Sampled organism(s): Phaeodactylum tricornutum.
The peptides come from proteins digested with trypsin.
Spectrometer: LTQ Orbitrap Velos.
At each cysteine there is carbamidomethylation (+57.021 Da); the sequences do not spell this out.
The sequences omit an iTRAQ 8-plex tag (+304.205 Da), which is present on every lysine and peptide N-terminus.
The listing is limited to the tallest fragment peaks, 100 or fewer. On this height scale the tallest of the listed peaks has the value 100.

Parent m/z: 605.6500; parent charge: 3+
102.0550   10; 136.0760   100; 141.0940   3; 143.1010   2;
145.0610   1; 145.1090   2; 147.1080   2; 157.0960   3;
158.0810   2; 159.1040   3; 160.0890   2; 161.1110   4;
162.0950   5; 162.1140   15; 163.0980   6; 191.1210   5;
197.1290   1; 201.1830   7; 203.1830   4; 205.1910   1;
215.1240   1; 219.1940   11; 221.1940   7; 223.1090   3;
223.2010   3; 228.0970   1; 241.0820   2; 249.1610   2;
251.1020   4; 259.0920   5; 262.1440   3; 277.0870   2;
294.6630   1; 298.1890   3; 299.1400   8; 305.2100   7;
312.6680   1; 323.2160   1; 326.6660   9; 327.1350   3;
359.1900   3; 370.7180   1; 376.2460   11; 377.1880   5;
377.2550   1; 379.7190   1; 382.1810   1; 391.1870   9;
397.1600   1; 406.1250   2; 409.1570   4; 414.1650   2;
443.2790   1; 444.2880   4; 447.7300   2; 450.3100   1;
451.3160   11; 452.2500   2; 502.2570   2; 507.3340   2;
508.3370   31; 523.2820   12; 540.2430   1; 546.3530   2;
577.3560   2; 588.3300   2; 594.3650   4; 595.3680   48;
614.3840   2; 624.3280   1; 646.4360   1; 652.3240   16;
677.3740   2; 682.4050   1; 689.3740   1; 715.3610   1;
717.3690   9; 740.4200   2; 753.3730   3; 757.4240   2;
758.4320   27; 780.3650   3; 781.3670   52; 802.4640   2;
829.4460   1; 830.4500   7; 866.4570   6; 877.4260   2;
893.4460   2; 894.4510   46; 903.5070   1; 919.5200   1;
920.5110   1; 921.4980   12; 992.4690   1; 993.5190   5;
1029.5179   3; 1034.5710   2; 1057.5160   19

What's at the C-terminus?
Residue: lysine (K).

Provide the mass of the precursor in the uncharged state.
1813.928 Da, from (m/z − 1.00728) × 3.

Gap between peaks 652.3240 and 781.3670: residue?
gap=129.0430; residue=glutamate (E); residue mass=129.0426

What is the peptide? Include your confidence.
AM[Oxidation]EEIYYSGK - very strong

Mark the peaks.
- 451.32: y1+ +K
- 508.34: y2+ +G
- 595.37: y3+ +S
- 298.19: y3++
- 758.43: y4+ +Y
- 379.72: y4++
- 921.50: y5+ +Y
- 1034.57: y6+ +I
- 376.25: b1+ +A
- 523.28: b2+ +M[Oxidation]
- 652.32: b3+ +E
- 781.37: b4+ +E
- 894.45: b5+ +I
- 1057.52: b6+ +Y
- 577.36: y3-H2O+
- 740.42: y4-H2O+
- 370.72: y4-H2O++
- 452.25: y5-H2O++
- 588.33: b3-CH4SO+
- 717.37: b4-CH4SO+
- 830.45: b5-CH4SO+
- 993.52: b6-CH4SO+
- 624.33: a3+
- 753.37: a4+
- 866.46: a5+
- 1029.52: a6+
- 145.06: internal SG
- 241.08: internal EE-H2O
- 251.10: internal YS
- 259.09: internal EE
- 299.14: internal YY-CO
- 327.14: internal YY
- 406.13: internal M[Oxidation]EE
- 414.17: internal YYS
- 102.06: imm E
- 136.08: imm Y
- 305.21: whole tag

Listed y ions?
y1, y2, y3, y4, y5 and y6.